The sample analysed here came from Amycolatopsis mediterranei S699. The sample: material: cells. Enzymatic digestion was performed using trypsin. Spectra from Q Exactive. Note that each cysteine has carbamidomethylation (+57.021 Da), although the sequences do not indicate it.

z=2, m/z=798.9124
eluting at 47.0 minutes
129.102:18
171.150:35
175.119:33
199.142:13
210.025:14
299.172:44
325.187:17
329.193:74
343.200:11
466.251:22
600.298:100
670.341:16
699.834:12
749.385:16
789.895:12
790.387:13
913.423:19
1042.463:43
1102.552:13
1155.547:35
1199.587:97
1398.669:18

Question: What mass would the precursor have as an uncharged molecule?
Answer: Take the m/z, subtract 1.00728, multiply what remains by 2, and you get 1595.810 Da.

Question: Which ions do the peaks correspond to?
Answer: y1 +R at 175.119, y3 +PG at 329.193, y4 +H at 466.251, y6 +GF at 670.341, y8 +NE at 913.423, y9 +E at 1042.463, y10 +L at 1155.547, y13 +GSV at 1398.669, y13^2 at 699.834, y14^2 +V at 749.385, b2 +VV at 199.142, b4 +GS at 343.200, b4-18 at 325.187, a2 at 171.150, p-18^2 at 789.895, p-17^2 at 790.387

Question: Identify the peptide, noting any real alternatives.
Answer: VVGSVLENEGFHPGR (high, 99%)

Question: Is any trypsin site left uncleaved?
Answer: No missed sites.

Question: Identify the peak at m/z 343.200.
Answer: Ion b4 is the peak at m/z 343.200: the first 4 residues (VVGS), charge 1+.

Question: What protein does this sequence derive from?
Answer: ABC transport system ATP-binding protein (RAM_40830, A0A9R0UDB1), residues 80 to 94.

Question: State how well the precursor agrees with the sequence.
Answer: Since the calculated m/z is 798.9101, the error works out to +2.9 ppm.